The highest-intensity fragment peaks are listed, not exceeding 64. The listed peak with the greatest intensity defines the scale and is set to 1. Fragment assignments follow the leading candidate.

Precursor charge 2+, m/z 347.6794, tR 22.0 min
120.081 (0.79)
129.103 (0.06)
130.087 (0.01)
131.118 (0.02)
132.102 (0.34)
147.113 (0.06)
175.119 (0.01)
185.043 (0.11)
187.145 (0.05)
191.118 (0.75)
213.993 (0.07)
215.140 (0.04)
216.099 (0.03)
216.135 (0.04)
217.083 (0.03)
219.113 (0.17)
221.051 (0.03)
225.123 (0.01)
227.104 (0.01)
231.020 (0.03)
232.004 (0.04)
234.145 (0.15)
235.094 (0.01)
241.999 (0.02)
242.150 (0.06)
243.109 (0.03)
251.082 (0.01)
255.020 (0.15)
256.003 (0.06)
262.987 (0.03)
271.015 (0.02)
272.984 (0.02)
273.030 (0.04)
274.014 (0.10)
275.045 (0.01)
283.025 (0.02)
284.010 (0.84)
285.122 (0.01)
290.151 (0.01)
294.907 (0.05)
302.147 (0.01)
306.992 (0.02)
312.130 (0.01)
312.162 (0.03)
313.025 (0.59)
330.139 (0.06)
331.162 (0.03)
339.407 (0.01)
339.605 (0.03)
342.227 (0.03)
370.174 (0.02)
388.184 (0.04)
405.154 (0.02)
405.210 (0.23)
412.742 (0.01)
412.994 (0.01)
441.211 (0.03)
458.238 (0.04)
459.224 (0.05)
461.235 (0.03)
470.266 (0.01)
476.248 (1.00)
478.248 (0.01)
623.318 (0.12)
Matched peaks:
147.113 y1
234.145 y2
405.210 y4
476.248 y5
623.318 y6
312.162 y6(2+)
219.113 b2
290.151 b3
129.103 y1-H2O
130.087 y1-NH3
216.135 y2-H2O
331.162 y3-NH3
388.184 y4-NH3
458.238 y5-H2O
459.224 y5-NH3
191.118 a2
243.109 internal-AGN
330.139 internal-AGNS
120.081 imm F
Proposed peptide: AFAGNSK, 98%
Theoretical neutral mass: 693.3446 Da | Explained intensity: 54% | Protein match: Exosome complex component 10 (EXOSC10, Q01780) | Species: Homo sapiens | Observed mass: 693.344 Da | Residues whose order the peaks leave open: G4-N5

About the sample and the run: Sample from Homo sapiens. Proteolysis was carried out with trypsin. These are HCD spectra.